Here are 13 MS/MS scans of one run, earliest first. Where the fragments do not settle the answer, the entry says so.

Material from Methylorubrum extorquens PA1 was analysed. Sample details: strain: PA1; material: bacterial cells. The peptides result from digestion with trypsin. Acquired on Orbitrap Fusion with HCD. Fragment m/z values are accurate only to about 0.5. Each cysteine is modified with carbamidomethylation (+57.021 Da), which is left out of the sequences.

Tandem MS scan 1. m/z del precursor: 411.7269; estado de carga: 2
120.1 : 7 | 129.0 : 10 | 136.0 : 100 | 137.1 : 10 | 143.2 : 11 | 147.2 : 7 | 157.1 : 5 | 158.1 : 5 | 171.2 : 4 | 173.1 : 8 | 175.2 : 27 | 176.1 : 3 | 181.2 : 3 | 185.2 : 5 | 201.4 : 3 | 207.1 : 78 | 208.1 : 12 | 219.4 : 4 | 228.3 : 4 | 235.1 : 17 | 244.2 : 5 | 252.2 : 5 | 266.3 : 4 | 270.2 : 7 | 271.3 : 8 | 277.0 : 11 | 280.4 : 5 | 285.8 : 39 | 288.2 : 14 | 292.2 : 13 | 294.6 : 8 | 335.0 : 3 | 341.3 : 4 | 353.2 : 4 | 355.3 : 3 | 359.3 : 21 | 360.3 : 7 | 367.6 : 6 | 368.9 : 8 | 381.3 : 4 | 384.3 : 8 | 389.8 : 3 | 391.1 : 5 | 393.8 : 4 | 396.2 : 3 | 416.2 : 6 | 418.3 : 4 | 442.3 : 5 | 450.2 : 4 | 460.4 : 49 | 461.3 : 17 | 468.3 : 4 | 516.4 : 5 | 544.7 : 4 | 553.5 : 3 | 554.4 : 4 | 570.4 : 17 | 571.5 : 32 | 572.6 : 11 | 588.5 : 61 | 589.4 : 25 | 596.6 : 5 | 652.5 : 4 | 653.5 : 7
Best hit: AYQTALR 0.85
Mods: none | Calculated monoisotopic mass: 821.4396 Da | Mass error: -0.4 ppm | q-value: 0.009
Interpreted peaks:
136.0,immonium Y
175.2,y1
207.1,a2
235.1,b2
288.2,y2
341.3,y3-H2O
359.3,y3
360.3,y3 13C
442.3,y4-H2O
460.4,y4
461.3,y4 13C
570.4,y5-H2O
588.5,y5
589.4,y5 13C

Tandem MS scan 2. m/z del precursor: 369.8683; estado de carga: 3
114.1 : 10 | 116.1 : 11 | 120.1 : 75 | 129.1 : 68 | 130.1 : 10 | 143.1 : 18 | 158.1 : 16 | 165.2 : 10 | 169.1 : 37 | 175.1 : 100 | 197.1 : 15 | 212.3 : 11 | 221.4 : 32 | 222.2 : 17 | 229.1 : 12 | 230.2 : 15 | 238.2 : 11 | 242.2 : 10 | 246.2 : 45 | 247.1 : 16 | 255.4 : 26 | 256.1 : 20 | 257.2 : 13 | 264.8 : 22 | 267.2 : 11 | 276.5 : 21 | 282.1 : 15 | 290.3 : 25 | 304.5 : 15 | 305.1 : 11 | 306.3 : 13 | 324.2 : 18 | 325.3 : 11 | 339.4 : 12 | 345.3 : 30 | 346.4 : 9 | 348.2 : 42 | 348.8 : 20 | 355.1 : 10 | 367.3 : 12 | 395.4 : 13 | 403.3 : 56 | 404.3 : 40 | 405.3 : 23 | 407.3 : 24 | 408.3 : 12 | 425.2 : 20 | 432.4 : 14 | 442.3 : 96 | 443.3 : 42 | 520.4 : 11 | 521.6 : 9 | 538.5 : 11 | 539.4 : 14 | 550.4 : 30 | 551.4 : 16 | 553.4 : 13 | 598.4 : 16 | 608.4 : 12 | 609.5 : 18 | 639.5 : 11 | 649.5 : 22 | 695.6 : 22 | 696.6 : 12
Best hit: DAHTLQPVAR 0.85
Mods: none | Calculated monoisotopic mass: 1106.5833 Da | Mass error: -0.2 ppm
Interpreted peaks:
158.1,y1-NH3
169.1,b2-H2O
175.1,y1
246.2,y2
324.2,b3
345.3,y3
425.2,b4
442.3,y4

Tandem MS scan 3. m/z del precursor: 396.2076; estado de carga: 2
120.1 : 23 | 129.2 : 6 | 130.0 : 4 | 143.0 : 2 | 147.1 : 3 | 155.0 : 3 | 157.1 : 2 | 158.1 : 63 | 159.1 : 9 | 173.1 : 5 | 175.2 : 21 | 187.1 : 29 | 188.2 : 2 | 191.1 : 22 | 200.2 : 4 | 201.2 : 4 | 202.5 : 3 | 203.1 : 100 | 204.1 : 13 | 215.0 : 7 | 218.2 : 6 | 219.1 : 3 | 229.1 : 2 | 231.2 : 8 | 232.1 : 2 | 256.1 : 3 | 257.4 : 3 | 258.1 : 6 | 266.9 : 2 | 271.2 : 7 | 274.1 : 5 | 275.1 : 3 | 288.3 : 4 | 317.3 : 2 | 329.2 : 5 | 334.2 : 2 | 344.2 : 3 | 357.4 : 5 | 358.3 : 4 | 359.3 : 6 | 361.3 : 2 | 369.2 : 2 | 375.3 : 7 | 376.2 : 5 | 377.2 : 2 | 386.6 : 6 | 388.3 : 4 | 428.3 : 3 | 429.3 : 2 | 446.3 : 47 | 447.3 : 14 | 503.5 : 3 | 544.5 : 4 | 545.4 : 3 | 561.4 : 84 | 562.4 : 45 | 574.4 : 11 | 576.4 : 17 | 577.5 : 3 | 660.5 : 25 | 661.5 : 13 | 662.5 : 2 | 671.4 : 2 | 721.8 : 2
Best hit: MVDASLR 0.98
Mods: none | Calculated monoisotopic mass: 790.4007 Da | Mass error: -0.1 ppm | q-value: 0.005 | From protein: ATP synthase subunit delta (atpH, A9W2R4) | Position in protein: 169-175
Interpreted peaks:
157.1,y1-H2O
175.2,y1
203.1,a2
231.2,b2
271.2,y2-NH3
288.3,y2
375.3,y3
428.3,y4-H2O
446.3,y4
447.3,y4 13C
561.4,y5
660.5,y6
661.5,y6 13C

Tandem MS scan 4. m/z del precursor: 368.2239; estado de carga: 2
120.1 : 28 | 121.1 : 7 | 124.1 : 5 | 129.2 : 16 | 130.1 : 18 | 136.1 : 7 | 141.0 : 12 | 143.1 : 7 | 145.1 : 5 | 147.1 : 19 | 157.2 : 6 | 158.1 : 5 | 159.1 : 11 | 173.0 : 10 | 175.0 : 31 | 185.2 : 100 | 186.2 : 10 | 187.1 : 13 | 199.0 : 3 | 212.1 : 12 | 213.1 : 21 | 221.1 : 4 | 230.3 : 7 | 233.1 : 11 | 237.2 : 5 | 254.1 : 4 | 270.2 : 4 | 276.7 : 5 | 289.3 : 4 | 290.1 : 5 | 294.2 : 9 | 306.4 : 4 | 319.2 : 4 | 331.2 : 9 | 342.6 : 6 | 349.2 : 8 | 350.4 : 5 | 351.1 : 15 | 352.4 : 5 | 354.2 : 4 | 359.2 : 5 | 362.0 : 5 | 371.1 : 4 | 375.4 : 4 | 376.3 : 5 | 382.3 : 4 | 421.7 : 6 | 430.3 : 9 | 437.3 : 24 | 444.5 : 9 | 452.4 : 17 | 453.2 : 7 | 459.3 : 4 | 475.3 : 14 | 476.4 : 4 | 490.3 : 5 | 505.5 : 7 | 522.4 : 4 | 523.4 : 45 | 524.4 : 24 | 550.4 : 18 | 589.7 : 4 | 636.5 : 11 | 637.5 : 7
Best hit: VIATGFK 0.95
Mods: none | Calculated monoisotopic mass: 734.4327 Da | Mass error: +0.8 ppm | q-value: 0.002 | From protein: UDP-N-acetylglucosamine--N-acetylmuramyl-(pentapeptide) pyrophosphoryl-undecaprenol N-acetylglucosamine transferase (murG, A9VWV3) | Position in protein: 142-148
Interpreted peaks:
120.1,immonium F
129.2,y1-H2O
130.1,y1-NH3
147.1,y1
185.2,a2
213.1,b2
294.2,y2
351.1,y3
452.4,y4
453.2,y4 13C
523.4,y5
636.5,y6

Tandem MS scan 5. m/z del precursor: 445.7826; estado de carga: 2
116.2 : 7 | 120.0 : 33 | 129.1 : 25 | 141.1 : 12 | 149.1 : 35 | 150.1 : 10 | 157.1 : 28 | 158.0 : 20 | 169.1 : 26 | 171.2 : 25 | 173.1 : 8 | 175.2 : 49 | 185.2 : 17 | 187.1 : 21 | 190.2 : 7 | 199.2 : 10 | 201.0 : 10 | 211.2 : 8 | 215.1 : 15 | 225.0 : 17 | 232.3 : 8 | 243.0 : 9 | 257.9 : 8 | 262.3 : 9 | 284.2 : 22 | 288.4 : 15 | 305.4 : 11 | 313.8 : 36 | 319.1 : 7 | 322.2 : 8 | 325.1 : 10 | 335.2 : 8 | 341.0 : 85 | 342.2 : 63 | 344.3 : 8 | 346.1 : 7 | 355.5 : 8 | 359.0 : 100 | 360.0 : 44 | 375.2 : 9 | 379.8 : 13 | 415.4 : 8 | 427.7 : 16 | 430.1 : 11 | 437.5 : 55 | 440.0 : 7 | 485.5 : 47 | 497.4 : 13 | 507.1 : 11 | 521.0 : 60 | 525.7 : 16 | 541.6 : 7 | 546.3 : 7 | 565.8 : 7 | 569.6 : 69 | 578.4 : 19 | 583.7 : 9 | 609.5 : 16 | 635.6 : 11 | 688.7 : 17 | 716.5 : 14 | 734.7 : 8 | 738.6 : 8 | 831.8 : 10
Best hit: RVVTIFR 0.35; RLSLVFR 0.10
Interpreted peaks (top candidate):
120.0,immonium F
129.1,a1
157.1,y1-H2O
175.2,y1
322.2,y2
355.5,b3
359.0,b6^2+ or y6-H2O^2+
569.6,b5
716.5,b6

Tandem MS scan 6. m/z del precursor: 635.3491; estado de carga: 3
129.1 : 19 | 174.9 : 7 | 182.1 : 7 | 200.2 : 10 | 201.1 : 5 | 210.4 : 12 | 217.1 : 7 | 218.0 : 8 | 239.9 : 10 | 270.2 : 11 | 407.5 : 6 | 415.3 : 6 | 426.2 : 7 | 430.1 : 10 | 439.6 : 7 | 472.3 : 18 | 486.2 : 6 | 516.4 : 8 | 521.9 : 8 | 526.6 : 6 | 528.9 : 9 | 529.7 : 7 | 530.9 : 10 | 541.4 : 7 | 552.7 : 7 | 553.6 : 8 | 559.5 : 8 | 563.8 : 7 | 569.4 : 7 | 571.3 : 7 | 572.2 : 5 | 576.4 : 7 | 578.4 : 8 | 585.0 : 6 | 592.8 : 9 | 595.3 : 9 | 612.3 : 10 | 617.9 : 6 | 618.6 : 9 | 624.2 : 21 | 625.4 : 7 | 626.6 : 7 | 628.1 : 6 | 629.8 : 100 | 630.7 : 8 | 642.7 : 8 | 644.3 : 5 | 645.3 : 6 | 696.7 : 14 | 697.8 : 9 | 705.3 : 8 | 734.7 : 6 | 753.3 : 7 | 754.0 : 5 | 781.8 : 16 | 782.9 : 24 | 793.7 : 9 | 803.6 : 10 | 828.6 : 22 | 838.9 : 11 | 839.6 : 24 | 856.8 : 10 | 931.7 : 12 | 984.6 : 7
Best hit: QVLGDHVAQKGSLVAPER 0.95
Mods: none | Calculated monoisotopic mass: 1903.0276 Da | Mass error: -1.1 ppm | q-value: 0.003 | From protein: Alanine--tRNA ligase (alaS, A9W5Y4) | Position in protein: 576-593
Interpreted peaks:
200.2,a2
472.3,y4
571.3,y5
578.4,y11^2+
592.8,y17^3+
628.1,y12^2+
629.8,precursor-H2O^3+
696.7,y13^2+
754.0,y14^2+
782.9,y15^2+
828.6,y8
838.9,y16^2+

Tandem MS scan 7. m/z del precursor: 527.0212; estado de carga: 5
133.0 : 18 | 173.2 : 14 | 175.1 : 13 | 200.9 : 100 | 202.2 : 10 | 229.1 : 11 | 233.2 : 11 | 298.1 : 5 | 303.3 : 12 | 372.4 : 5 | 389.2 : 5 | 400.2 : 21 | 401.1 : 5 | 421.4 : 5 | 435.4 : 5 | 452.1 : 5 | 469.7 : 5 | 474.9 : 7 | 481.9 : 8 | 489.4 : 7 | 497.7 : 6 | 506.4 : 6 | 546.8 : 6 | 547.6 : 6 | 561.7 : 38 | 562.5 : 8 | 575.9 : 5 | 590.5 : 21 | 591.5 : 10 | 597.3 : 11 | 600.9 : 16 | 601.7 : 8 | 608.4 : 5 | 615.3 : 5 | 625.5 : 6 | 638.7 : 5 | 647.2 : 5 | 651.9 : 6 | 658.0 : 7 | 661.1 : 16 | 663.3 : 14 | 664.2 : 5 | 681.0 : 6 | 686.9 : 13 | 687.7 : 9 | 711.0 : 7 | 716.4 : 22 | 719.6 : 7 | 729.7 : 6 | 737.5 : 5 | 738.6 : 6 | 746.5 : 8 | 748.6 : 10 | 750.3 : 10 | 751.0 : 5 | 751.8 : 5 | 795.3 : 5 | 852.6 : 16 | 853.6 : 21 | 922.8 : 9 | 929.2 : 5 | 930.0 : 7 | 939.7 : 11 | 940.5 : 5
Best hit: no peptide assigned

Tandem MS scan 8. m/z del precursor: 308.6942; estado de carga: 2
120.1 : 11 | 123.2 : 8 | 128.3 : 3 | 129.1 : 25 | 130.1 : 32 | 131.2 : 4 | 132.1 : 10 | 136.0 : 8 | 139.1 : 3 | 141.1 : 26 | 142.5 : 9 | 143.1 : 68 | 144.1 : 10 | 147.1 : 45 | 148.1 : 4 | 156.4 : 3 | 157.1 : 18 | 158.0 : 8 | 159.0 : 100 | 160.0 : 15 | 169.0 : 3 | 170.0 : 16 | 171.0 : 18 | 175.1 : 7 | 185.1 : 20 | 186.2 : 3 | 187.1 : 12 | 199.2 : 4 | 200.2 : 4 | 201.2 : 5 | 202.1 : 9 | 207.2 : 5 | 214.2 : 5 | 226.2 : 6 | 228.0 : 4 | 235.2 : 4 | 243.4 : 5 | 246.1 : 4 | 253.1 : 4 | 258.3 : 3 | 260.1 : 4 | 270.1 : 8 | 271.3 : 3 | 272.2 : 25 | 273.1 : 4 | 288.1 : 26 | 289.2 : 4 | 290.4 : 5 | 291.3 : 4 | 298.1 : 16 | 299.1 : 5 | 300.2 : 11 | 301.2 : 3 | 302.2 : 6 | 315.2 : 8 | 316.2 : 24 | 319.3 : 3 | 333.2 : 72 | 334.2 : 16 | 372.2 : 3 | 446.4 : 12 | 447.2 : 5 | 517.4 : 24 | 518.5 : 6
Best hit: unknown

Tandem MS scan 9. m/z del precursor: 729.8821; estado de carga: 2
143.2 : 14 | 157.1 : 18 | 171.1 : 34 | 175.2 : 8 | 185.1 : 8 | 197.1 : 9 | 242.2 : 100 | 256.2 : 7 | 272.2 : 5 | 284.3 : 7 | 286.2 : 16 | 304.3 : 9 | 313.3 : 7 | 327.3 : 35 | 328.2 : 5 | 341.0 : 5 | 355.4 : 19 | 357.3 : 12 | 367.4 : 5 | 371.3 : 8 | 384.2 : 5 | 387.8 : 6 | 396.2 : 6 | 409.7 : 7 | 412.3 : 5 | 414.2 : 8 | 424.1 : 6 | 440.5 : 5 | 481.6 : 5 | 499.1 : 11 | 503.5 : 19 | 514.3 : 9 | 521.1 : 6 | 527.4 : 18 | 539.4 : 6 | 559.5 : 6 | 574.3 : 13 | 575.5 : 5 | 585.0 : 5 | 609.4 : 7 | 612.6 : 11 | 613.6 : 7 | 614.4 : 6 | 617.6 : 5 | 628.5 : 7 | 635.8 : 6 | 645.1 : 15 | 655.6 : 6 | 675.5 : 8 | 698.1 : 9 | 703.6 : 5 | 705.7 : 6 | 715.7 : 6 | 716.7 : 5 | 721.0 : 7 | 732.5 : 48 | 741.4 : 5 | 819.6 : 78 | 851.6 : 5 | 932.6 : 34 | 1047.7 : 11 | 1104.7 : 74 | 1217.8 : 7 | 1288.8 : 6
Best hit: QIGSQAYHSGVRR 0.30
Interpreted peaks:
157.1,y1-H2O
175.2,y1
242.2,b2
313.3,y2-H2O
412.3,y3-H2O
514.3,b5
574.3,y5
575.5,y5 13C
609.4,y11^2+
721.0,precursor-H2O^2+
1217.8,y11

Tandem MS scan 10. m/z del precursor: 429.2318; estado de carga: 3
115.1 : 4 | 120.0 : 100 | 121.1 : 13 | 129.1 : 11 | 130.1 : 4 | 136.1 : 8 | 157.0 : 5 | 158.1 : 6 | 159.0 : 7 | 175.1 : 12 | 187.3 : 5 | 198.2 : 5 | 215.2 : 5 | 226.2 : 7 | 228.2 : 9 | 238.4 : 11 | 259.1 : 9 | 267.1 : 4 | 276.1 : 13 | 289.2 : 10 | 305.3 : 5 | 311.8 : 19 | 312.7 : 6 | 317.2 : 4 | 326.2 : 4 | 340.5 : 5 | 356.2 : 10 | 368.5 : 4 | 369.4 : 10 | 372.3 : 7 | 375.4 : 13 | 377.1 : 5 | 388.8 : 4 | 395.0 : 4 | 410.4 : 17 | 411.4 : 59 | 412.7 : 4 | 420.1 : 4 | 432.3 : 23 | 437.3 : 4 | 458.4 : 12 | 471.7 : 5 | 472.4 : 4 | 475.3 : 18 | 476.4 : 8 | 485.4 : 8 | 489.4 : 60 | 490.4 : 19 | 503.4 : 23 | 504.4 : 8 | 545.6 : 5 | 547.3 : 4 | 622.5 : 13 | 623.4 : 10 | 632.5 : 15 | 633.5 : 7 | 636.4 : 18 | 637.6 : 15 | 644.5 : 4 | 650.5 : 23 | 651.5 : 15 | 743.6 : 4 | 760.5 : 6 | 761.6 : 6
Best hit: ARQFFFGGVTR 0.99
Mods: none | Calculated monoisotopic mass: 1284.6727 Da | Mass error: +0.6 ppm | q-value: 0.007
Interpreted peaks:
120.0,immonium F
175.1,y1
228.2,b2
356.2,b3
375.4,y3
432.3,y4
475.3,a4
489.4,y5
490.4,y5 13C
503.4,b4
504.4,b4 13C
636.4,y6
650.5,b5

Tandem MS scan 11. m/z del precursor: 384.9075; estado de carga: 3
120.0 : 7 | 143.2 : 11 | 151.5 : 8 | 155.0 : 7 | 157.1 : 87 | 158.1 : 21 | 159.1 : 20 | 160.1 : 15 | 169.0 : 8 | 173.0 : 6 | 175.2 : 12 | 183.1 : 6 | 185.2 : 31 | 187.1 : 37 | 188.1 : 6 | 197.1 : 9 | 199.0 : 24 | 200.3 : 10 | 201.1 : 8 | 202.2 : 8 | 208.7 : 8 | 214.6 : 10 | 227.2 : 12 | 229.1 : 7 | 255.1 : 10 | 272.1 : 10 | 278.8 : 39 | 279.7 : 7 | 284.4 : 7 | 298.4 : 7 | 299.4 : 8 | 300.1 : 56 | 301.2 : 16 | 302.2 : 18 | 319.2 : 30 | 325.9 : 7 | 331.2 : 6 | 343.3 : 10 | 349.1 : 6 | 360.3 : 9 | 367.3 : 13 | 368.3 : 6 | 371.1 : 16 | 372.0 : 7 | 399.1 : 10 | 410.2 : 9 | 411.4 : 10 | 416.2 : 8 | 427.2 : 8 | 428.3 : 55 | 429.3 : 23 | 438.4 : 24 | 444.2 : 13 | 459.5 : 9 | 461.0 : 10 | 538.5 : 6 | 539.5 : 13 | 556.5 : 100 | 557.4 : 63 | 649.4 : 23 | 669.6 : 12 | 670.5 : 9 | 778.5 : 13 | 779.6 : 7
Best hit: none found

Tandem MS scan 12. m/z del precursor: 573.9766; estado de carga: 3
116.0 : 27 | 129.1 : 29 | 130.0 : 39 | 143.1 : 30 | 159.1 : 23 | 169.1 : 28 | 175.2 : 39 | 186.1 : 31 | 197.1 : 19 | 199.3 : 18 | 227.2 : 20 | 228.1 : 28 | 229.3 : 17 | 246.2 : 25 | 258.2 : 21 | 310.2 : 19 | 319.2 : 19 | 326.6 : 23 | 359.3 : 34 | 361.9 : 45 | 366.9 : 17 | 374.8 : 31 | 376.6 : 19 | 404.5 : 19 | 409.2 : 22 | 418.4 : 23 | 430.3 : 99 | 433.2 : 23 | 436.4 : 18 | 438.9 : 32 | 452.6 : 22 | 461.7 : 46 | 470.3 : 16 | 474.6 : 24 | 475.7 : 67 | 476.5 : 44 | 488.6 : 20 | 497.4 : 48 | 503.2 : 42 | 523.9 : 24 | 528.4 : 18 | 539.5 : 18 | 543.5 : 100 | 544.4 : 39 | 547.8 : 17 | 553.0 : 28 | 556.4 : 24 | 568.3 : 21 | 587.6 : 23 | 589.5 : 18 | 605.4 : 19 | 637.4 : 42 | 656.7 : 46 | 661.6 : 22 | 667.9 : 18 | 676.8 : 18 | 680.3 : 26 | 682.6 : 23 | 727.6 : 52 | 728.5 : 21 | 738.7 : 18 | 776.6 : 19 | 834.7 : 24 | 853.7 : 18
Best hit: ADHGAAGGLDGAALLAALR 0.99
Mods: none | Calculated monoisotopic mass: 1718.9064 Da | Mass error: +0.9 ppm | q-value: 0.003
Interpreted peaks:
159.1,a2
175.2,y1
319.2,b8^2+
359.3,y3
366.9,b9-H2O^2+
430.3,y4
461.7,b11^2+
497.4,b12^2+
523.9,b13-H2O^2+
543.5,y5
544.4,y5 13C
568.3,precursor-H2O^3+
589.5,b14^2+
637.4,b8
656.7,y6
727.6,y7
728.5,y7 13C

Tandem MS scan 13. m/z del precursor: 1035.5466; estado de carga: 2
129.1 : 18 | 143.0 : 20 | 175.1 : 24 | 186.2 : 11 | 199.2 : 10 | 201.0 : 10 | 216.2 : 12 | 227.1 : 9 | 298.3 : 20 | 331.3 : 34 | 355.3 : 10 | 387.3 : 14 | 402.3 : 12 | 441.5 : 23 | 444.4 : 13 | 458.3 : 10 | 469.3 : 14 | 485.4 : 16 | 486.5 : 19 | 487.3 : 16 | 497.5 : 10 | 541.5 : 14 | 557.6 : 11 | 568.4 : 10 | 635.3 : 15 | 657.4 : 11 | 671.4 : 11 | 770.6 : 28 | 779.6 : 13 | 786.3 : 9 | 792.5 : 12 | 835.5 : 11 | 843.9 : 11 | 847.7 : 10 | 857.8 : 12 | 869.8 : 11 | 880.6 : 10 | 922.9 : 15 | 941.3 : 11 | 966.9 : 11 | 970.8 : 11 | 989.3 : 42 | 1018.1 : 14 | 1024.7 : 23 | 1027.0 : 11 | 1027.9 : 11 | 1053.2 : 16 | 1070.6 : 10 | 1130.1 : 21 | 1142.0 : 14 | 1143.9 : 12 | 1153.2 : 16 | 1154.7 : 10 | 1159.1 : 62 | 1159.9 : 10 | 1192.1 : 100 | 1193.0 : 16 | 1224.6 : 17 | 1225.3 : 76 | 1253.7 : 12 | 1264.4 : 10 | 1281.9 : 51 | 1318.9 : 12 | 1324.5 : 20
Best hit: unidentified